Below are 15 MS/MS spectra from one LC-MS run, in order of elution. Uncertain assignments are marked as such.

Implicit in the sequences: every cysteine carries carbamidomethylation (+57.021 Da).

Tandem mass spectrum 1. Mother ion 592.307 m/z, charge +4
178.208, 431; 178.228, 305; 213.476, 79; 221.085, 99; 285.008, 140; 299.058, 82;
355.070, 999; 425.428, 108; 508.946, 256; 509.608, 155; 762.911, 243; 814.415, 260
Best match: VGKNEQGEPEDLKKPEGK(gg)NR (55%)
Labelled peaks:
178.208, 431 (none); 178.228, 305 (none); 213.476, 79 (none); 221.085, 99 (none); 285.008, 140 (none); 299.058, 82 (none);
355.070, 999 (none); 425.428, 108 (none); 508.946, 256 (y12^3+); 509.608, 155 (none); 762.911, 243 (y12^2+); 814.415, 260 (y6)

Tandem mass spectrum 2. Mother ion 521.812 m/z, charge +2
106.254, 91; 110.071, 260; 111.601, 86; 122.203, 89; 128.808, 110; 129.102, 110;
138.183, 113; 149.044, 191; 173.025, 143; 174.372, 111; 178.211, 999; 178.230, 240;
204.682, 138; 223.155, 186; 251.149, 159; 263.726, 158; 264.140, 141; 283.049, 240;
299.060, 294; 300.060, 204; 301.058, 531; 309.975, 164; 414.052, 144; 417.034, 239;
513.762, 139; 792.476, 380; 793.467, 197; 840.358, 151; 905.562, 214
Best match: HLK(gg)IVYR (90%)
Backbone bonds with an ion: 2 of 6 | Taxon: Homo sapiens
Labelled peaks:
106.254, 91 (none); 110.071, 260 (immonium H); 111.601, 86 (none); 122.203, 89 (none); 128.808, 110 (none); 129.102, 110 (none);
138.183, 113 (none); 149.044, 191 (none); 173.025, 143 (none); 174.372, 111 (none); 178.211, 999 (none); 178.230, 240 (none);
204.682, 138 (none); 223.155, 186 (a2); 251.149, 159 (b2); 263.726, 158 (none); 264.140, 141 (none); 283.049, 240 (none);
299.060, 294 (none); 300.060, 204 (none); 301.058, 531 (none); 309.975, 164 (none); 414.052, 144 (none); 417.034, 239 (none);
513.762, 139 (none); 792.476, 380 (y5); 793.467, 197 (none); 840.358, 151 (none); 905.562, 214 (y6)

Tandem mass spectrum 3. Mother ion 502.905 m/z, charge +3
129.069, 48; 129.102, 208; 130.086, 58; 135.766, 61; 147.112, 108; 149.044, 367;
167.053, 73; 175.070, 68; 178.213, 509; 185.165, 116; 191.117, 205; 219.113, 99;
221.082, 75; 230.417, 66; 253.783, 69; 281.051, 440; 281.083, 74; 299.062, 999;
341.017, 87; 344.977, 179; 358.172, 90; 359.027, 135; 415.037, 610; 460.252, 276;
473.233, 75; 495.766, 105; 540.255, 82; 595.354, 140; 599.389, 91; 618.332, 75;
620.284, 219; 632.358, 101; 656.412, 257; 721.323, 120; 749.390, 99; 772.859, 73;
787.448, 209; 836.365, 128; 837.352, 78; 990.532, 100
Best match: EWLK(gg)DTCGANAK (90%)
Backbone bonds with an ion: 5 of 11 | Taxon: Homo sapiens
Labelled peaks:
129.069, 48 (none); 129.102, 208 (y1-H2O); 130.086, 58 (y1-NH3); 135.766, 61 (none); 147.112, 108 (y1); 149.044, 367 (none);
167.053, 73 (none); 175.070, 68 (none); 178.213, 509 (none); 185.165, 116 (none); 191.117, 205 (none); 219.113, 99 (none);
221.082, 75 (none); 230.417, 66 (none); 253.783, 69 (none); 281.051, 440 (none); 281.083, 74 (none); 299.062, 999 (none);
341.017, 87 (none); 344.977, 179 (none); 358.172, 90 (none); 359.027, 135 (none); 415.037, 610 (none); 460.252, 276 (y5);
473.233, 75 (none); 495.766, 105 (none); 540.255, 82 (none); 595.354, 140 (none); 599.389, 91 (none); 618.332, 75 (none);
620.284, 219 (y6); 632.358, 101 (none); 656.412, 257 (none); 721.323, 120 (y7); 749.390, 99 (none); 772.859, 73 (none);
787.448, 209 (none); 836.365, 128 (y8); 837.352, 78 (none); 990.532, 100 (none)

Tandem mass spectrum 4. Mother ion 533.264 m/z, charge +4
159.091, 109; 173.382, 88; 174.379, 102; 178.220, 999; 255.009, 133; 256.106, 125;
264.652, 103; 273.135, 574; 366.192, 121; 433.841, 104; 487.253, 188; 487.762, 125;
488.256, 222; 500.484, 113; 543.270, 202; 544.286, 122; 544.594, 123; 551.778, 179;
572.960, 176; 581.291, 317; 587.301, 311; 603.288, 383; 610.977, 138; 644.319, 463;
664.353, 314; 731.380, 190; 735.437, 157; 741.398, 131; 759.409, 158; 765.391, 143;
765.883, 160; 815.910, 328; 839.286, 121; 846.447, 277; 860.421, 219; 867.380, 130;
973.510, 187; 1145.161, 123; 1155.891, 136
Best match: NWAQTK(gg)NAELEKDAQNR (99%)
Backbone bonds with an ion: 10 of 16 | Taxon: Homo sapiens
Labelled peaks:
159.091, 109 (immonium W); 173.382, 88 (none); 174.379, 102 (none); 178.220, 999 (none); 255.009, 133 (none); 256.106, 125 (none);
264.652, 103 (none); 273.135, 574 (a2); 366.192, 121 (y6^2+); 433.841, 104 (none); 487.253, 188 (y8^2+); 487.762, 125 (none);
488.256, 222 (y4); 500.484, 113 (none); 543.270, 202 (y9-NH3^2+); 544.286, 122 (y13^3+); 544.594, 123 (none); 551.778, 179 (y9^2+);
572.960, 176 (none); 581.291, 317 (none); 587.301, 311 (y10^2+); 603.288, 383 (y5); 610.977, 138 (none); 644.319, 463 (y11^2+);
664.353, 314 (none); 731.380, 190 (y6); 735.437, 157 (none); 741.398, 131 (none); 759.409, 158 (none); 765.391, 143 (y12^2+);
765.883, 160 (none); 815.910, 328 (y13^2+); 839.286, 121 (none); 846.447, 277 (none); 860.421, 219 (y7); 867.380, 130 (none);
973.510, 187 (y8); 1145.161, 123 (none); 1155.891, 136 (none)

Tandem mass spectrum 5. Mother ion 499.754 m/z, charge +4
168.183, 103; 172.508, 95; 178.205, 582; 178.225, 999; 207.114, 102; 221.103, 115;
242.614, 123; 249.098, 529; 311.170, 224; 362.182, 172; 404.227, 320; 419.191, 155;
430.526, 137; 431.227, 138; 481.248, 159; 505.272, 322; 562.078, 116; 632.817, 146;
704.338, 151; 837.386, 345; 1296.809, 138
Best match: (pyro)-QHIPYREDK(gg)NLTGTAR (90%)
Backbone bonds with an ion: 4 of 15 | Taxon: Homo sapiens
Labelled peaks:
168.183, 103 (none); 172.508, 95 (none); 178.205, 582 (none); 178.225, 999 (none); 207.114, 102 (none); 221.103, 115 (a2);
242.614, 123 (none); 249.098, 529 (b2); 311.170, 224 (none); 362.182, 172 (b3); 404.227, 320 (y4); 419.191, 155 (none);
430.526, 137 (none); 431.227, 138 (none); 481.248, 159 (none); 505.272, 322 (y5); 562.078, 116 (none); 632.817, 146 (none);
704.338, 151 (none); 837.386, 345 (none); 1296.809, 138 (none)

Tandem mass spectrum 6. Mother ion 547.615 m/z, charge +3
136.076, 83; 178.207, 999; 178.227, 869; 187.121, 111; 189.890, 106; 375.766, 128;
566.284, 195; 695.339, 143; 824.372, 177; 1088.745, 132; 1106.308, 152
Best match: VGK(gg)FLSAEEYQQK (90%)
Backbone bonds with an ion: 3 of 12 | Taxon: Homo sapiens
Labelled peaks:
136.076, 83 (immonium Y); 178.207, 999 (none); 178.227, 869 (none); 187.121, 111 (none); 189.890, 106 (none); 375.766, 128 (none);
566.284, 195 (y4); 695.339, 143 (y5); 824.372, 177 (y6); 1088.745, 132 (none); 1106.308, 152 (none)

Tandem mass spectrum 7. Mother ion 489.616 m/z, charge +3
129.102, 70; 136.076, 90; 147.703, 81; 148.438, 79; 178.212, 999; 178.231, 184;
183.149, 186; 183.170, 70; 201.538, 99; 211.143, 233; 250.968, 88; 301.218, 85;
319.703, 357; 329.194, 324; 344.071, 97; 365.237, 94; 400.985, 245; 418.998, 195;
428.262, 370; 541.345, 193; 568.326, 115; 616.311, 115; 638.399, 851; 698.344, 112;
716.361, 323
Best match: TK(gg)AEATIPLVPGR (90%)
Backbone bonds with an ion: 5 of 12 | Taxon: Homo sapiens
Labelled peaks:
129.102, 70 (none); 136.076, 90 (none); 147.703, 81 (none); 148.438, 79 (none); 178.212, 999 (none); 178.231, 184 (none);
183.149, 186 (IP-CO internal); 183.170, 70 (none); 201.538, 99 (none); 211.143, 233 (IP internal); 250.968, 88 (none); 301.218, 85 (none);
319.703, 357 (y6^2+); 329.194, 324 (y3); 344.071, 97 (none); 365.237, 94 (none); 400.985, 245 (none); 418.998, 195 (none);
428.262, 370 (y4); 541.345, 193 (y5); 568.326, 115 (none); 616.311, 115 (none); 638.399, 851 (y6); 698.344, 112 (b6-H2O);
716.361, 323 (b6)

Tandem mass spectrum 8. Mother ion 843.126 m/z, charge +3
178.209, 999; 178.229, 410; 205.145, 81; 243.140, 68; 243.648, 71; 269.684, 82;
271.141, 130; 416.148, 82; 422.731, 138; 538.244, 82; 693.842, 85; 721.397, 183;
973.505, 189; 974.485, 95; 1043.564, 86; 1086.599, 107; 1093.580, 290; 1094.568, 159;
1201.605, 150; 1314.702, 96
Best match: VK(gg)TLTGKEIEIDIEPTDKVER (80%); else VKTLTGK(gg)EIEIDIEPTDKVER (10%)
Same sequence; the site is what is uncertain.
Taxon: Homo sapiens
Labelled peaks (top candidate):
178.209, 999 (none); 178.229, 410 (none); 205.145, 81 (none); 243.140, 68 (none); 243.648, 71 (none); 269.684, 82 (none);
271.141, 130 (none); 416.148, 82 (none); 422.731, 138 (y7^2+); 538.244, 82 (none); 693.842, 85 (none); 721.397, 183 (b12^2+);
973.505, 189 (y8); 974.485, 95 (none); 1043.564, 86 (none); 1086.599, 107 (y9); 1093.580, 290 (y19^2+); 1094.568, 159 (none);
1201.605, 150 (y10); 1314.702, 96 (y11)

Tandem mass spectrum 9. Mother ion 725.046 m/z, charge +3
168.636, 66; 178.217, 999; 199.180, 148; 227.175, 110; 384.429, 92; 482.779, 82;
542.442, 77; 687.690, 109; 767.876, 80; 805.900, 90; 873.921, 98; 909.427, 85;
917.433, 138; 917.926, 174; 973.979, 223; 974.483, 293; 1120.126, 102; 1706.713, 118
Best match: ILLSHFNWDKEK(gg)LMER (30%); else ILLSHFNWDK(gg)EKLMER (30%)
Same sequence; the site is what is uncertain.
Labelled peaks (top candidate):
168.636, 66 (none); 178.217, 999 (none); 199.180, 148 (a2); 227.175, 110 (b2); 384.429, 92 (none); 482.779, 82 (none);
542.442, 77 (none); 687.690, 109 (none); 767.876, 80 (none); 805.900, 90 (none); 873.921, 98 (y12^2+); 909.427, 85 (none);
917.433, 138 (y13^2+); 917.926, 174 (none); 973.979, 223 (y14^2+); 974.483, 293 (y14^2+ isotope); 1120.126, 102 (none); 1706.713, 118 (none)

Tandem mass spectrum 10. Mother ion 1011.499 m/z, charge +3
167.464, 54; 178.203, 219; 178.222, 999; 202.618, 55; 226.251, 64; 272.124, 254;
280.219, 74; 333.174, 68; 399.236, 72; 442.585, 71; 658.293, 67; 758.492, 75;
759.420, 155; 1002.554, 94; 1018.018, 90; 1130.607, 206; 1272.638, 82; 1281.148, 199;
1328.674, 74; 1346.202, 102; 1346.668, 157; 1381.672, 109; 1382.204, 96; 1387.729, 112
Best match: GDVAEGDLIEHFSQFGTVEK(gg)AEIIADK (60%)
Labelled peaks:
167.464, 54 (none); 178.203, 219 (none); 178.222, 999 (none); 202.618, 55 (none); 226.251, 64 (none); 272.124, 254 (b3);
280.219, 74 (none); 333.174, 68 (y3); 399.236, 72 (none); 442.585, 71 (none); 658.293, 67 (none); 758.492, 75 (none);
759.420, 155 (y7); 1002.554, 94 (none); 1018.018, 90 (none); 1130.607, 206 (y9); 1272.638, 82 (y22-NH3^2+); 1281.148, 199 (y22^2+);
1328.674, 74 (none); 1346.202, 102 (none); 1346.668, 157 (none); 1381.672, 109 (none); 1382.204, 96 (none); 1387.729, 112 (y12)

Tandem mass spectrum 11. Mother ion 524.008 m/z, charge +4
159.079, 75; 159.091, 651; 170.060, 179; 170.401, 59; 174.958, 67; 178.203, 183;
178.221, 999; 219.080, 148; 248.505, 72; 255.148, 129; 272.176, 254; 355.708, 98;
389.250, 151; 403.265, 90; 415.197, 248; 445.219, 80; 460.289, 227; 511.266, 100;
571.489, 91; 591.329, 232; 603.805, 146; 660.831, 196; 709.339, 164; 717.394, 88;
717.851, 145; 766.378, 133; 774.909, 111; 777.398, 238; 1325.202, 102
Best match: WLDMLNNWDKWMAK(gg)K (95%)
Backbone bonds with an ion: 8 of 14 | Taxon: Homo sapiens
Labelled peaks:
159.079, 75 (none); 159.091, 651 (immonium W); 170.060, 179 (none); 170.401, 59 (none); 174.958, 67 (none); 178.203, 183 (none);
178.221, 999 (none); 219.080, 148 (none); 248.505, 72 (none); 255.148, 129 (none); 272.176, 254 (a2); 355.708, 98 (none);
389.250, 151 (y2); 403.265, 90 (none); 415.197, 248 (b3); 445.219, 80 (MAK(gg) internal); 460.289, 227 (y3); 511.266, 100 (none);
571.489, 91 (none); 591.329, 232 (y4); 603.805, 146 (y8^2+); 660.831, 196 (y9^2+); 709.339, 164 (y10-NH3^2+); 717.394, 88 (none);
717.851, 145 (y10^2+); 766.378, 133 (none); 774.909, 111 (none); 777.398, 238 (y5); 1325.202, 102 (none)

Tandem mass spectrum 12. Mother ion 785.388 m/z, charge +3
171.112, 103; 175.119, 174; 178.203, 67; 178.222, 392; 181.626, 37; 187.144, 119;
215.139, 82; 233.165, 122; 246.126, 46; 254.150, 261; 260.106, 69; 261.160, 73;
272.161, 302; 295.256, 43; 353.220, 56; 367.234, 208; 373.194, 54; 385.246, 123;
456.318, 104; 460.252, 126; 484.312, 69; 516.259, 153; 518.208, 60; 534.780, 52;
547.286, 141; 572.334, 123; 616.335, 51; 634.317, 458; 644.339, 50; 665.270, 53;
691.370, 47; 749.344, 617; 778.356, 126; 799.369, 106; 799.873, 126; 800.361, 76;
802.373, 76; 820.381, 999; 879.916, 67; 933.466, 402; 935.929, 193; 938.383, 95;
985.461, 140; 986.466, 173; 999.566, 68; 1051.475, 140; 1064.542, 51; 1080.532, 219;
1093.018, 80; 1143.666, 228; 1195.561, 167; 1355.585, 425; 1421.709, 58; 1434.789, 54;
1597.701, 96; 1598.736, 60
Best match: GITLVCLK(gg)CDFLADSSGLDR (99%)
Backbone bonds with an ion: 16 of 19 | Taxon: Homo sapiens
Labelled peaks:
171.112, 103 (b2); 175.119, 174 (y1); 178.203, 67 (none); 178.222, 392 (none); 181.626, 37 (none); 187.144, 119 (IT-CO internal);
215.139, 82 (IT internal); 233.165, 122 (FL-CO internal); 246.126, 46 (none); 254.150, 261 (b3-H2O); 260.106, 69 (VC internal); 261.160, 73 (FL internal);
272.161, 302 (b3); 295.256, 43 (none); 353.220, 56 (none); 367.234, 208 (b4-H2O); 373.194, 54 (LVC internal); 385.246, 123 (b4);
456.318, 104 (a5); 460.252, 126 (y4); 484.312, 69 (b5); 516.259, 153 (CLK(gg) internal); 518.208, 60 (K(gg)CD internal); 534.780, 52 (none);
547.286, 141 (y5); 572.334, 123 (none); 616.335, 51 (none); 634.317, 458 (y6); 644.339, 50 (b6); 665.270, 53 (K(gg)CDF internal);
691.370, 47 (none); 749.344, 617 (y7); 778.356, 126 (none); 799.369, 106 (y13^2+); 799.873, 126 (y13^2+ isotope); 800.361, 76 (none);
802.373, 76 (y8-H2O); 820.381, 999 (y8); 879.916, 67 (none); 933.466, 402 (y9); 935.929, 193 (y15^2+); 938.383, 95 (none);
985.461, 140 (y16^2+); 986.466, 173 (none); 999.566, 68 (b8); 1051.475, 140 (none); 1064.542, 51 (none); 1080.532, 219 (y10);
1093.018, 80 (none); 1143.666, 228 (none); 1195.561, 167 (y11); 1355.585, 425 (y12); 1421.709, 58 (b11); 1434.789, 54 (none);
1597.701, 96 (none); 1598.736, 60 (none)

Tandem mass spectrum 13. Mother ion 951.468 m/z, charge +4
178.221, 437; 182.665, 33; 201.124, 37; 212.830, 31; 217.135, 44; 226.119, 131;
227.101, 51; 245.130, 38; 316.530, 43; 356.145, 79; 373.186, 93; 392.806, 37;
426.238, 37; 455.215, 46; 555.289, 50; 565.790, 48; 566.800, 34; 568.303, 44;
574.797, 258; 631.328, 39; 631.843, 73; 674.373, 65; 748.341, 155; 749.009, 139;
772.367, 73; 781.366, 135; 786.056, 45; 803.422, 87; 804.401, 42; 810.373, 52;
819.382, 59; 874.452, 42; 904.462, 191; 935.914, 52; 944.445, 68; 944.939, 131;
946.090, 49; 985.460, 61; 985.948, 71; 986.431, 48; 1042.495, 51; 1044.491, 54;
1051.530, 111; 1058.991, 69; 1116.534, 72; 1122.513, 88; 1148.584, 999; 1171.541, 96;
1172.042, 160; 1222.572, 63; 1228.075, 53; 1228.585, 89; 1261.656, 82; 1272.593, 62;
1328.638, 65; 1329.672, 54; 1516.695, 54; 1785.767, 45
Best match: LSPQFPNEEDSFHK(gg)FVAPEEVLPFTEGDILEK (90%)
Backbone bonds with an ion: 10 of 31 | Taxon: Homo sapiens
Labelled peaks:
178.221, 437 (none); 182.665, 33 (none); 201.124, 37 (b2); 212.830, 31 (none); 217.135, 44 (none); 226.119, 131 (none);
227.101, 51 (none); 245.130, 38 (none); 316.530, 43 (none); 356.145, 79 (PEE internal); 373.186, 93 (PQF internal); 392.806, 37 (none);
426.238, 37 (b4); 455.215, 46 (PEEV internal); 555.289, 50 (b5-H2O); 565.790, 48 (y10-H2O^2+); 566.800, 34 (none); 568.303, 44 (none);
574.797, 258 (y10^2+); 631.328, 39 (y11^2+); 631.843, 73 (none); 674.373, 65 (y6); 748.341, 155 (none); 749.009, 139 (none);
772.367, 73 (none); 781.366, 135 (none); 786.056, 45 (none); 803.422, 87 (y7); 804.401, 42 (none); 810.373, 52 (none);
819.382, 59 (none); 874.452, 42 (none); 904.462, 191 (y8); 935.914, 52 (none); 944.445, 68 (none); 944.939, 131 (none);
946.090, 49 (none); 985.460, 61 (none); 985.948, 71 (none); 986.431, 48 (none); 1042.495, 51 (b9); 1044.491, 54 (b17^2+);
1051.530, 111 (y9); 1058.991, 69 (none); 1116.534, 72 (none); 1122.513, 88 (none); 1148.584, 999 (y10); 1171.541, 96 (none);
1172.042, 160 (none); 1222.572, 63 (none); 1228.075, 53 (none); 1228.585, 89 (none); 1261.656, 82 (y11); 1272.593, 62 (none);
1328.638, 65 (none); 1329.672, 54 (none); 1516.695, 54 (none); 1785.767, 45 (none)

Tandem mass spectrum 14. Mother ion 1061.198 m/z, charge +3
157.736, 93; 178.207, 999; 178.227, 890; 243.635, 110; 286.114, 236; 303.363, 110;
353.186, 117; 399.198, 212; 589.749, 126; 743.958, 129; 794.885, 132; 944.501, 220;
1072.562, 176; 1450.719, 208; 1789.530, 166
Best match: GNNIVTYEWAK(gg)DLLTNYQTGVLENSPK (60%)
Labelled peaks:
157.736, 93 (none); 178.207, 999 (none); 178.227, 890 (none); 243.635, 110 (none); 286.114, 236 (b3); 303.363, 110 (none);
353.186, 117 (none); 399.198, 212 (b4); 589.749, 126 (none); 743.958, 129 (none); 794.885, 132 (none); 944.501, 220 (y9);
1072.562, 176 (y10); 1450.719, 208 (y13); 1789.530, 166 (none)

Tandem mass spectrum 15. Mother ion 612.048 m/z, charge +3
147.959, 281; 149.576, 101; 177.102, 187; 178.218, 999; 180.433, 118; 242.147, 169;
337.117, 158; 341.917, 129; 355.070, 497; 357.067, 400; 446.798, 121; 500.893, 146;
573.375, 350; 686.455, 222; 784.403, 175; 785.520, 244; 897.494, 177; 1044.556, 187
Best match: IQNPQILK(gg)VIATLLR (90%)
Backbone bonds with an ion: 4 of 14 | Taxon: Homo sapiens
Labelled peaks:
147.959, 281 (none); 149.576, 101 (none); 177.102, 187 (none); 178.218, 999 (none); 180.433, 118 (none); 242.147, 169 (b2);
337.117, 158 (none); 341.917, 129 (none); 355.070, 497 (none); 357.067, 400 (none); 446.798, 121 (none); 500.893, 146 (none);
573.375, 350 (y5); 686.455, 222 (y6); 784.403, 175 (none); 785.520, 244 (y7); 897.494, 177 (none); 1044.556, 187 (none)

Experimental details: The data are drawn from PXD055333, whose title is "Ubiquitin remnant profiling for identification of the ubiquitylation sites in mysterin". Sample source (organism): Homo sapiens. Sample conditions: strain: HEK293T; material: cells; genotype: mysterin RING finger and RZ finger mutant (H4014N/H4509A) overexpression; extract: K-ε-GG ubiquitin remnant peptide enrichment. The protease used was trypsin. The mass spectrometer used was Orbitrap Fusion Lumos, with HCD as the fragmentation method.